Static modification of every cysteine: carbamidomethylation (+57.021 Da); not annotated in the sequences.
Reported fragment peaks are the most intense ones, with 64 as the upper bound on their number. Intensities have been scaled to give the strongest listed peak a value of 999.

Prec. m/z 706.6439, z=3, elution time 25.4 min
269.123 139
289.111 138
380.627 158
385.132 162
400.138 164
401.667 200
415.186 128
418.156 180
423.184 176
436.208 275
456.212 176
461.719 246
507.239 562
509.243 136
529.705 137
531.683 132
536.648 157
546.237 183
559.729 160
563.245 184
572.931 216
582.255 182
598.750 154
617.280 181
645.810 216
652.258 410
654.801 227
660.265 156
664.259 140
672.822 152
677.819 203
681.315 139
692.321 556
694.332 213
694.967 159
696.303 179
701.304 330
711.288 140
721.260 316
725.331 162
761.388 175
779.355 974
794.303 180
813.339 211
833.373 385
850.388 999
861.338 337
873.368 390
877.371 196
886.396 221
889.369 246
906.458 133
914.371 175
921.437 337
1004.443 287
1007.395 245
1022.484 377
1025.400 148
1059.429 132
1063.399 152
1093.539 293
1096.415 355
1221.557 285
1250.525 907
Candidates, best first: {"SNSEAYSASQATAASNAASSSR": "secure"}
Modified residues: none
Formula: C82H132N28O38
Precursor error: -7.5 ppm
Share of listed intensity explained: 51%
Bonds covered: 13 of 21
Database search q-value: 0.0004
From protein: Fibroin 2A (A0A8K1SRZ6)
Precursor neutral mass: 2116.910 Da
Ion assignments:
* 436.208 = y4
* 507.239 = y5
* 692.321 = y7
* 779.355 = y8
* 850.388 = y9
* 921.437 = y10
* 1022.484 = y11
* 1093.539 = y12
* 1221.557 = y13
* 654.801 = y14++
* 289.111 = b3
* 418.156 = b4
* 652.258 = b6
* 1025.400 = b10
* 833.373 = y9-NH3
* 645.810 = y14-H2O++
* 681.315 = y15-H2O++
* 725.331 = y16-NH3++
* 400.138 = b4-H2O
* 721.260 = b7-H2O
* 1007.395 = b10-H2O
* 1250.525 = b13-H2O

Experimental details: Cleaved with trypsin. The data come from timsTOF Pro.